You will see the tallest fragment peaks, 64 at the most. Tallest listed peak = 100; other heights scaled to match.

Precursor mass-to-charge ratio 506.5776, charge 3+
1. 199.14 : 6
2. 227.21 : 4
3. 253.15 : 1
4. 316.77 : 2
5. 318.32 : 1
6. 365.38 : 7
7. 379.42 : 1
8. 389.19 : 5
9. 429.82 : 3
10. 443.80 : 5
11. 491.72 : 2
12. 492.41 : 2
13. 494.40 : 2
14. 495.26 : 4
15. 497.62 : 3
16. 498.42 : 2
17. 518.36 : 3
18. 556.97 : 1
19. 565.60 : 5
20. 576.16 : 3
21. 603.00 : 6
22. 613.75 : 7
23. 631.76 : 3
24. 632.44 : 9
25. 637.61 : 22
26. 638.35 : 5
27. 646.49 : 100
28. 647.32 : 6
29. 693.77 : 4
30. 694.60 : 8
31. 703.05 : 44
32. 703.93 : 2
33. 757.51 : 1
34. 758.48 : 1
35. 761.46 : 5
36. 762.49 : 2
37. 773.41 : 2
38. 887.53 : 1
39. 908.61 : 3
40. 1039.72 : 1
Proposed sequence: LLDHMFENEAYK(+8) - 99%
Monoisotopic mass: 1516.7112 Da | Mass error: -0.1 ppm | Intensity explained: 71% | Bond coverage: 8 of 11 | Protein: Uncharacterized protein (NWMN_1187, A0A0H3KCG1) | Measured neutral mass: 1516.711 Da | Stretches of unproven order: D3-M5, Y11-K12
Marked peaks:
646.49	y10++
703.05	y11++
637.61	y10-H2O++
632.44	y5+
389.19	y3+
443.80	b7++
761.46	y6+
565.60	b9++
227.21	b2+
908.61	y7+
518.36	y4+
762.49	y6+ isotope
757.51	b6+
318.32	y2+

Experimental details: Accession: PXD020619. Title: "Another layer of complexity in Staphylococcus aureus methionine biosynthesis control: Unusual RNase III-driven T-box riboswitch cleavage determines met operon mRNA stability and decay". Sample: Staphylococcus aureus subsp. aureus str. Newman. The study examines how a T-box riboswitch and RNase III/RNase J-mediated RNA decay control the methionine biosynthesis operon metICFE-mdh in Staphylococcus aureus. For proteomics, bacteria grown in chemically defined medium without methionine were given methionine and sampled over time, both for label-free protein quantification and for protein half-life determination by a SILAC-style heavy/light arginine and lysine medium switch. Sample conditions: strain: Newman; material: cells; medium: chemically defined medium without methionine; treatment: methionine addition after methionine deprivation; dose: 10 mM methionine. Cleaved with trypsin. Fragment tolerance: 0.5 m/z.